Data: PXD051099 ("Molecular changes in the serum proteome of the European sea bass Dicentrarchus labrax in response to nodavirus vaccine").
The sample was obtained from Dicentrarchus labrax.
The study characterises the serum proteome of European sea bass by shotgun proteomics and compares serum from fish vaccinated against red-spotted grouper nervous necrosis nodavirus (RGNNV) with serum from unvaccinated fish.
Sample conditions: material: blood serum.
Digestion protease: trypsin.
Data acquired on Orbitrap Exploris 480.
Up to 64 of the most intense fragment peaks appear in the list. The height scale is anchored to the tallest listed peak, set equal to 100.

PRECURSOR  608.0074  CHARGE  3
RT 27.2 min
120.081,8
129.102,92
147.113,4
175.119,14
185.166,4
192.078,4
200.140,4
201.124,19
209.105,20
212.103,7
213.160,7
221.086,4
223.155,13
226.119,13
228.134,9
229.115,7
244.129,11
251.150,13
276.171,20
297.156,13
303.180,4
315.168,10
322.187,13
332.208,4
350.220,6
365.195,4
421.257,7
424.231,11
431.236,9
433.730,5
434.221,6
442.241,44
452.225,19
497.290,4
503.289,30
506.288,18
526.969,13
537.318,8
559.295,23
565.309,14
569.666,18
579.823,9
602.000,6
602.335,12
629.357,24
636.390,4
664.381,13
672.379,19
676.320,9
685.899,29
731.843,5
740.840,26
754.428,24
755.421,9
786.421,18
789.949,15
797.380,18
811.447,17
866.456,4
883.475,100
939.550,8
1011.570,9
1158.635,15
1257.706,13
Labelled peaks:
| m/z | ion |
|---|---|
| 175.119 | y1 |
| 303.180 | y2 |
| 431.236 | y3 |
| 559.295 | y4 |
| 672.379 | y5 |
| 786.421 | y6 |
| 883.475 | y7 |
| 442.241 | y7++ |
| 1011.570 | y8 |
| 506.288 | y8++ |
| 1158.635 | y9 |
| 579.823 | y9++ |
| 1257.706 | y10 |
| 629.357 | y10++ |
| 685.899 | y11++ |
| 754.428 | y12++ |
| 503.289 | y12+++ |
| 789.949 | y13++ |
| 526.969 | y13+++ |
| 569.666 | y14+++ |
| 244.129 | b2 |
| 315.168 | b3 |
| 452.225 | b4 |
| 565.309 | b5 |
| 664.381 | b6 |
| 811.447 | b7 |
| 939.550 | b8 |
| 866.456 | y7-NH3 |
| 433.730 | y7-NH3++ |
| 226.119 | b2-H2O |
| 297.156 | b3-H2O |
| 424.231 | a4 |
| 537.318 | a5 |
| 602.000 | p-H2O+++ |
| 602.335 | p-NH3+++ |
| 185.166 | int IV-CO |
| 200.140 | int KA |
| 209.105 | int AH |
| 212.103 | int PN |
| 213.160 | int IV |
| 223.155 | int HI-CO |
| 228.134 | int NL |
| 251.150 | int HI |
| 276.171 | int FK |
| 322.187 | int AHI |
| 350.220 | int HIV |
| 421.257 | int AHIV |
| 497.290 | int HIVF |
| 120.081 | imm F |
Shortlist:
#1 DKAHIVFKPNLQQQR (almost certain)
Formula: C81H132N26O22
Bonds covered: 14 of 14
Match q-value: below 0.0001
Neutral mass: 1821.000 Da
Order taken from the database: none